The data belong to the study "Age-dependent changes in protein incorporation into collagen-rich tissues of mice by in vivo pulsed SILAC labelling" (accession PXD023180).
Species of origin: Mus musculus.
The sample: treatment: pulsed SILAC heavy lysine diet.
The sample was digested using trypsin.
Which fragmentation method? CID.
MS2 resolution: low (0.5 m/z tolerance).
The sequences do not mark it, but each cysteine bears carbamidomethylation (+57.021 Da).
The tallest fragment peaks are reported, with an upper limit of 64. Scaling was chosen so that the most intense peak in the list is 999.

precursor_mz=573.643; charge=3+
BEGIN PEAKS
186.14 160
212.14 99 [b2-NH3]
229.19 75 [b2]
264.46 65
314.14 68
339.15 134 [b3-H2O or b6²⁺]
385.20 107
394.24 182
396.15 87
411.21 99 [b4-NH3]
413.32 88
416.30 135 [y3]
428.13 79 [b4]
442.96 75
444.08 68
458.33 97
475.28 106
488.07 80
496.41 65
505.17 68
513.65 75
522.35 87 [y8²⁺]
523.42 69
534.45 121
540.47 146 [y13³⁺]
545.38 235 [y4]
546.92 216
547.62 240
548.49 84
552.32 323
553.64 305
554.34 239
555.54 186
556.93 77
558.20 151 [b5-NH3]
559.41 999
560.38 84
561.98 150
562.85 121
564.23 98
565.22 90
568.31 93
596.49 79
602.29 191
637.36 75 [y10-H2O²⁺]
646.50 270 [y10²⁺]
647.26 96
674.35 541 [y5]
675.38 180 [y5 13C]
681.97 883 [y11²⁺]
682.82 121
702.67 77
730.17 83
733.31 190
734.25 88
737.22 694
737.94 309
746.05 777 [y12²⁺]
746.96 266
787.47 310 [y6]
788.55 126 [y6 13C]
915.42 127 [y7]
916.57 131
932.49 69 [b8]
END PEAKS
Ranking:
* [Carbamyl]-GKQAFTQQIEELKR: 85%
* something unlisted: 15%
Elemental formula: C74H123N23O24 | Calculated monoisotopic mass: 1717.9111 Da | Cleavages seen: 10 of 13 | Observed mass: 1717.907 Da | Order not shown by the fragments: F5-T6, L12-R14